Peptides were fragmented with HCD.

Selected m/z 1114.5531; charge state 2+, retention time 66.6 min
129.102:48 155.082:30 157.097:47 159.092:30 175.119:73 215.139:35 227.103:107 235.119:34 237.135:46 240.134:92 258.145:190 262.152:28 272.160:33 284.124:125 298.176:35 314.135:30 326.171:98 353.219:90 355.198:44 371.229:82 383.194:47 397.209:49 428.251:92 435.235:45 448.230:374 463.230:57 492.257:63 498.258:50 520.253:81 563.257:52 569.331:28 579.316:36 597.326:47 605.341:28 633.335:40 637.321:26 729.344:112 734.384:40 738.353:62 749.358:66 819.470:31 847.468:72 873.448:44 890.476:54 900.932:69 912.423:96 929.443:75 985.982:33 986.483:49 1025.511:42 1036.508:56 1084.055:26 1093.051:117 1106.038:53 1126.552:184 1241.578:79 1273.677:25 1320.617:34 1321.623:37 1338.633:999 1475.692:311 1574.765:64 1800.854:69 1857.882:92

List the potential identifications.
(+43.01)-LTLGPEVHPDTIYSVDWSR (very high)

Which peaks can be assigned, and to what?
mz,ion
129.102,a1
155.082,int(GP)
157.097,b1
159.092,W immonium
175.119,y1
215.139,int(TL)
227.103,int(PE)
235.119,int(HP)
237.135,int(VH)
240.134,b2-H2O
258.145,b2
262.152,y2
272.160,int(TLG)
284.124,int(GPE)
314.135,int(PDT)
326.171,int(PEV)
353.219,b3-H2O
371.229,b3
383.194,int(GPEV)
397.209,int(LGPE)
428.251,b4
448.230,y3
463.230,int(PEVH)
563.257,y4
729.344,y12-H2O²⁺
738.353,y12²⁺
749.358,y6
890.476,b8
900.932,y15²⁺
912.423,y7
929.443,y16²⁺
985.982,y17²⁺
986.483,y17²⁺ M+1
1025.511,y8
1036.508,y18²⁺
1106.038,prec-NH3²⁺
1126.552,y9
1241.578,y10
1320.617,y11-H2O
1321.623,y11-H2O M+1
1338.633,y11
1475.692,y12
1574.765,y13
1800.854,y15
1857.882,y16

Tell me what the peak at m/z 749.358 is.
mz=749.358; ion=y6; description=the last 6 residues (SVDWSR), charge 1+

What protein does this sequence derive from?
Coronin-1A (CORO1A, P31146), residues 168 to 186.

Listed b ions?
b1, b2, b3, b4 and b8.